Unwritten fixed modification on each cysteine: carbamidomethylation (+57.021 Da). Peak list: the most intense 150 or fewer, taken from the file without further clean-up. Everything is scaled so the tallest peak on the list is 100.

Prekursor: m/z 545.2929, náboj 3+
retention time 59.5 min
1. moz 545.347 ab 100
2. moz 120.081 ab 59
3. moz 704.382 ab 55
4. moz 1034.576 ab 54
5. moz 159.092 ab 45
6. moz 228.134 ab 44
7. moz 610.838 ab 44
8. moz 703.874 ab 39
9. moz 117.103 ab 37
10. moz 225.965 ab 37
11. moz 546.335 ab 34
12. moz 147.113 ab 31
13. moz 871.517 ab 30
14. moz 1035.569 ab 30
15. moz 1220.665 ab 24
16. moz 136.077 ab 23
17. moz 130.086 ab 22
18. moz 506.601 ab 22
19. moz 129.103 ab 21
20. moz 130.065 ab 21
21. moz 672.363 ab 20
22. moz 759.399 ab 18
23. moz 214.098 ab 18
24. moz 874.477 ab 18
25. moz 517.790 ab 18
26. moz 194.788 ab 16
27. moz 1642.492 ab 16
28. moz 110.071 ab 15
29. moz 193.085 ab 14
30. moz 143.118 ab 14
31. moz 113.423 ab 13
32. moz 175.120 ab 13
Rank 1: VQWWYNLRPMLK
Confidence: 0.90
Next best: none
Mods: none
Theoretical neutral mass: 1632.8599 Da
Matched intensity: 49%
Bonds covered: 5 of 11
Observed mass: 1632.857 Da
Annotation: y1-H2O (129.103), y1-NH3 (130.086), immonium Y (136.077), y1 (147.113), immonium W (159.092), b2 (228.134), y8²⁺ (517.790), y9²⁺ (610.838), y10²⁺ (703.874), y10²⁺ isotope (704.382), y11-NH3²⁺ (759.399), y7 (871.517), y8 (1034.576), y9 (1220.665)

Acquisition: The sample originates from Scophthalmus maximus. Sample details: material: liver lipid droplets; time: 48 hours post-injection; treatment: PBS injection (control). The protease used was trypsin. Instrument: Q Exactive HF, HCD.